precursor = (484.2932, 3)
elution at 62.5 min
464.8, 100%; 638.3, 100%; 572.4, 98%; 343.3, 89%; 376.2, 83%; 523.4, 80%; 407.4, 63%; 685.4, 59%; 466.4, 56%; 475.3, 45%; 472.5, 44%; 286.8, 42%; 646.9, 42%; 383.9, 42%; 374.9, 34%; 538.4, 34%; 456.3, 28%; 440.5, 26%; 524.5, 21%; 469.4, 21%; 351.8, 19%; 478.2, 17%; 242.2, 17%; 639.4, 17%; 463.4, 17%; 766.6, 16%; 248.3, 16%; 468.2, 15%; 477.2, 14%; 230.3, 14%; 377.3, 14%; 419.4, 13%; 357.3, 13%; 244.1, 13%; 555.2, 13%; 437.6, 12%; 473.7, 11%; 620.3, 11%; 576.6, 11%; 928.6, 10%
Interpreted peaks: b3++ 286.8; b4++ 343.3; y1+ 376.2; y1+ isotope 377.3; y4++ 383.9; b5++ 407.4; y5++ 440.5; b6++ 464.8; prec-H2O+++ 478.2; y2+ 523.4; y2+ isotope 524.5; b7++ 538.4; b3-NH3+ 555.2; b3+ 572.4; y3-H2O+ 620.3; y3+ 638.3; y3+ isotope 639.4; b4+ 685.4; b6+ 928.6
Top candidate: (tmt)-TAK(ac)LQDFK(tmt)
Confidence: very strong, 98%
Competing matches: n/a
Modified residues: a TMT 6/10/11-plex tag on the N-terminus, acetylation on K3 and a TMT 6/10/11-plex tag on K8
Theoretical neutral mass: 1449.8597 Da
Backbone bonds with an ion: 5 of 7
Protein: Serine hydroxymethyltransferase, mitochondrial (SHMT2, P34897)
Position in protein: 462-469
Taxon: Homo sapiens
Order not shown by the fragments: T1-K3

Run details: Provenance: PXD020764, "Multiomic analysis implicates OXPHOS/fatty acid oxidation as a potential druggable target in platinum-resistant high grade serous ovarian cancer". The sample was obtained from Homo sapiens. Paired high grade serous ovarian cancer cell lines taken from three patients before and after acquiring platinum resistance were treated with carboplatin (8 and 24 hours) or vehicle, in biological triplicate, and profiled by multiomics to find pathways linked to resistance. These runs are the acetylome of the cell lines, multiplexed as six TMT-10plex groups, each with a pooled bridge channel. Conditions of this sample: material: cells; health: high grade serous ovarian cancer; extract: acetyl-lysine peptide enrichment (acetylome); multiplexed conditions: cell line pairs (platinum-sensitive and resistant), carboplatin 8 h, 24 h or vehicle, plus bridge channel. Cleavage enzyme: trypsin. Instrument: Orbitrap Fusion, CID. Low-resolution MS/MS; allow 0.5 m/z on fragment masses.